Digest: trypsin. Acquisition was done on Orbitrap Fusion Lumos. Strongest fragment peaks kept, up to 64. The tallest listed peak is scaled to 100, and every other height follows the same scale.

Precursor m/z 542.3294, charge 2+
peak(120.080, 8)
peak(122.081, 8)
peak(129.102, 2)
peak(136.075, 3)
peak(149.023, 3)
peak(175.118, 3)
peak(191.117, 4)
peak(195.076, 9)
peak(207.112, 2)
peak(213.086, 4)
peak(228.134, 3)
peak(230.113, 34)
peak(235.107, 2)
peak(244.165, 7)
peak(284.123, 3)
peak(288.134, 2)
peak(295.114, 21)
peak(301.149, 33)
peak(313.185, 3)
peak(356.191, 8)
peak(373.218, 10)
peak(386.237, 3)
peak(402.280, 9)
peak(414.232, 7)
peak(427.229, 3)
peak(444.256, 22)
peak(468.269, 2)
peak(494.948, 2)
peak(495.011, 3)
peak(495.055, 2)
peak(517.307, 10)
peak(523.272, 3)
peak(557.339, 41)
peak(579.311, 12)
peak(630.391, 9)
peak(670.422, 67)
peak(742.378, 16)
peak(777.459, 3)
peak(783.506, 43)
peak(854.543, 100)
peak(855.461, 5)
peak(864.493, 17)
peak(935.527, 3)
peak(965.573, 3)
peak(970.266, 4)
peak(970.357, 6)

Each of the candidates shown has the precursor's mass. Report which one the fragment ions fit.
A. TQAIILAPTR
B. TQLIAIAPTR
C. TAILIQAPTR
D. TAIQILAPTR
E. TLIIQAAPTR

A, which is TQAIILAPTR.

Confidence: 0.99
Peak assignments:
m/z 175.12: y1
m/z 213.09: b2-NH3
m/z 230.11: b2
m/z 284.12: b3-NH3
m/z 301.15: b3
m/z 313.19: internal QAI
m/z 356.19: y3-NH3
m/z 373.22: y3
m/z 386.24: a4
m/z 414.23: b4
m/z 427.23: y4-NH3
m/z 444.26: y4
m/z 557.34: y5
m/z 670.42: y6
m/z 783.51: y7
m/z 854.54: y8
m/z 965.57: y9-NH3